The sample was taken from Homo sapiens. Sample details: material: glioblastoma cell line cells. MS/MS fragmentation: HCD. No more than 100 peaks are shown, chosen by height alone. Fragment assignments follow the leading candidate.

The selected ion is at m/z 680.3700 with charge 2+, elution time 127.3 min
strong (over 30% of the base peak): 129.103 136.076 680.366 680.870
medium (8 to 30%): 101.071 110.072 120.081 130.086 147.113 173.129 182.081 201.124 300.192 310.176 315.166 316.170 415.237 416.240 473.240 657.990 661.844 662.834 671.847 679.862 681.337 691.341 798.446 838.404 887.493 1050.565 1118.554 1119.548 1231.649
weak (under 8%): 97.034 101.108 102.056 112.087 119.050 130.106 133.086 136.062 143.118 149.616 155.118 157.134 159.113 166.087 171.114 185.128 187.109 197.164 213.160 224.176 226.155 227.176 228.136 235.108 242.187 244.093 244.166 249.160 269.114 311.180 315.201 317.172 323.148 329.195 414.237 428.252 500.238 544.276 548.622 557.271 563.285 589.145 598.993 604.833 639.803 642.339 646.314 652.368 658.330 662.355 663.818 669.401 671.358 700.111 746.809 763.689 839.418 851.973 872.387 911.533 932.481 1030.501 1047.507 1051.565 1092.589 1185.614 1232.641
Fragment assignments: y_1 = 147.113, y_2 = 310.176, y_3 = 473.240, y_4 = 544.276, y_5 = 691.341, y_7 = 932.481, y_8 = 1047.507, y_9 = 1118.554, y_10 = 1231.649, b_2 = 242.187, b_4 = 428.252, b_6 = 669.401, b_8 = 887.493, b_9 = 1050.565, y_1-H2O = 129.103, y_1-NH3 = 130.086, y_8-NH3 = 1030.501, b_2-H2O = 224.176, b_6-NH3 = 652.368, b_7-H2O = 798.446, a_1 = 101.108, parent-H2O++ = 671.358, parent-NH3++ = 671.847, parent++ = 680.366, imm(Q) = 101.071, imm(F) = 120.081, imm(Y) = 136.076, y_1-H2O isotope = 130.106, y_2 isotope = 311.180, parent++ isotope = 680.870, b_9 isotope = 1051.565, y_9 isotope = 1119.548
Interpretation: KLADQIFAYYK
Confidence: 99%
Modifications: none | Calculated monoisotopic mass: 1358.7234 Da | Error: +1.5 ppm | Measured neutral mass: 1358.725 Da | Residues the ladder does not order: Q5-I6